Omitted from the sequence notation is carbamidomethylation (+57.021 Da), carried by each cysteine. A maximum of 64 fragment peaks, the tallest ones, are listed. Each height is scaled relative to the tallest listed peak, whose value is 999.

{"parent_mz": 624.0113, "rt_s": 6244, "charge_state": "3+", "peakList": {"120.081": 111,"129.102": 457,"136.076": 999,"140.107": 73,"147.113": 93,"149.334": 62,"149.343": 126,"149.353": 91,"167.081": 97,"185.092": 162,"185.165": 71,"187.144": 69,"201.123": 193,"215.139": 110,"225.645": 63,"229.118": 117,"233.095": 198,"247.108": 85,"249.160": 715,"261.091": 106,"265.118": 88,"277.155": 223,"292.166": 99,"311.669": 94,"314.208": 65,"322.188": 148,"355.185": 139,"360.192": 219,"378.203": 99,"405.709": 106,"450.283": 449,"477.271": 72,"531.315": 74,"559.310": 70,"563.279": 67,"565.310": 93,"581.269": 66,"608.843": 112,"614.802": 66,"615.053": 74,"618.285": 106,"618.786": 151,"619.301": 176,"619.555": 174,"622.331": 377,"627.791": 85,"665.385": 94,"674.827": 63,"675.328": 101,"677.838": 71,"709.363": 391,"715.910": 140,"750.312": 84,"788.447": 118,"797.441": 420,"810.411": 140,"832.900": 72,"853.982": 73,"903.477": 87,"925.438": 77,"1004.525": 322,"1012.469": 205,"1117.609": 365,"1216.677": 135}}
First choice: YLYTLVITDKEK(prop)AEK
P(correct): 85%
Competing matches: anything else (confidence 15%)
Modifications: propionylation on K12 | Molecular formula: C87H140N18O27 | Monoisotopic mass: 1869.0135 Da | Error: -0.8 ppm | Intensity explained: 47% | Bond coverage: 11 of 14 | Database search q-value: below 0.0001 | From protein: Large ribosomal subunit protein eL38 (RPL38, P63173) | Residues: 41-55 | Measured neutral mass: 1869.012 Da | Order taken from the database: K10-E11, K12-E14
Peaks accounted for:
m/z 147.113: y1
m/z 531.315: y4
m/z 788.447: y6
m/z 903.477: y7
m/z 1004.525: y8
m/z 1117.609: y9
m/z 559.310: y9++
m/z 1216.677: y10
m/z 608.843: y10++
m/z 665.385: y11++
m/z 715.910: y12++
m/z 797.441: y13++
m/z 853.982: y14++
m/z 277.155: b2
m/z 129.102: y1-H2O
m/z 249.160: a2
m/z 314.208: internal-TLV
m/z 360.192: internal-LYT-H2O
m/z 378.203: internal-LYT
m/z 477.271: internal-YTLV
m/z 136.076: imm. Y

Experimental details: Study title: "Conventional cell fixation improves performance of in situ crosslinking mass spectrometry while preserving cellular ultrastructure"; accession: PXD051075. The study covers Escherichia coli and Homo sapiens. Recorded for this sample: strain: A549; material: cells; treatment: 4% formaldehyde fixation; dose: 1 mM labeling reagent; time: 30 min labeling; medium: Ham's F-12K with 10% FBS. enzyme=trypsin. These are HCD spectra acquired on Orbitrap Eclipse.